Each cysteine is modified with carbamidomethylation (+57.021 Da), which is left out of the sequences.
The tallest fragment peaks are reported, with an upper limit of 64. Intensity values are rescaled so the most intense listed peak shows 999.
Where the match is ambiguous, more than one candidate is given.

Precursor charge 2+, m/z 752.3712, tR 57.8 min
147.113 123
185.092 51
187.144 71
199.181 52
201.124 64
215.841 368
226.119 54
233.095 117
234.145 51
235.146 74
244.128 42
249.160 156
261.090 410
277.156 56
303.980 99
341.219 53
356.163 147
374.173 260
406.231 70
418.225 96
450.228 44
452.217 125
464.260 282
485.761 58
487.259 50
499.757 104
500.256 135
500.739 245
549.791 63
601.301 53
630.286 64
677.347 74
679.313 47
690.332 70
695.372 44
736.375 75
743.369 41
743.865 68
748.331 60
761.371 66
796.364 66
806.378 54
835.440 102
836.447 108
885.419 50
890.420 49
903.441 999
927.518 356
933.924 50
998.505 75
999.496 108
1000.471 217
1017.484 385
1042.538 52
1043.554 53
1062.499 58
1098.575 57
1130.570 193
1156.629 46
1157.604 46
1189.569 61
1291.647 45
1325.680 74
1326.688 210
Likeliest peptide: EMILNPEGDVTSAK - very high
PTMs: none; Formula: C63H106N16O24S; Precursor mass error: -0.5 ppm; Explained intensity: 44%; Bond coverage: 7 of 13; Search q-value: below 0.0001; From protein: RNA-binding protein 12 (RBM12, F1MND5); Organism: Bos taurus; Stretches of unproven order: E1-M2, P6-E7, G8-V10, T11-A13
Fragment ions:
147.113 123 y1
185.092 51 ?
187.144 71 ?
199.181 52 ?
201.124 64 y2-NH3
215.841 368 ?
226.119 54 ?
233.095 117 a2
234.145 51 ?
235.146 74 ?
244.128 42 ?
249.160 156 ?
261.090 410 b2
277.156 56 ?
303.980 99 ?
341.219 53 ILN internal
356.163 147 b3-H2O
374.173 260 b3
406.231 70 y4
418.225 96 ?
450.228 44 ?
452.217 125 ?
464.260 282 ?
485.761 58 ?
487.259 50 b4
499.757 104 ?
500.256 135 ?
500.739 245 y10-NH3++
549.791 63 ?
601.301 53 b5
630.286 64 ?
677.347 74 y7
679.313 47 ?
690.332 70 ?
695.372 44 ?
736.375 75 ?
743.369 41 precursor-H2O++
743.865 68 precursor-NH3++
748.331 60 ?
761.371 66 ?
796.364 66 ?
806.378 54 ?
835.440 102 ?
836.447 108 ?
885.419 50 ?
890.420 49 ?
903.441 999 y9
927.518 356 ?
933.924 50 ?
998.505 75 ?
999.496 108 ?
1000.471 217 ?
1017.484 385 y10
1042.538 52 ?
1043.554 53 ?
1062.499 58 ?
1098.575 57 ?
1130.570 193 y11
1156.629 46 ?
1157.604 46 ?
1189.569 61 ?
1291.647 45 ?
1325.680 74 ?
1326.688 210 ?
Probable co-eluting peptide: GPAREPQVYVLDPPKEELSK, charge 3, m/z 751.40; its peaks: b3 = 226.119, y2 = 234.145, b7 = 736.375, b8 = 835.440, y8 = 927.518, b9 = 998.505, y9 = 1042.538, b12 = 1325.680

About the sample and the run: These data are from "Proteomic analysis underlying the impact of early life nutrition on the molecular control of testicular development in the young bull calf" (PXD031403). The sample analysed here came from Bos taurus. Holstein bull calves were fed a high or moderate plane of nutrition for the first 12 weeks of life. Testes parenchyma proteomes were compared to see how early life nutrition affects testicular development. Proteins were subjected to digestion with trypsin. MS instrument: Q Exactive | fragmentation: HCD.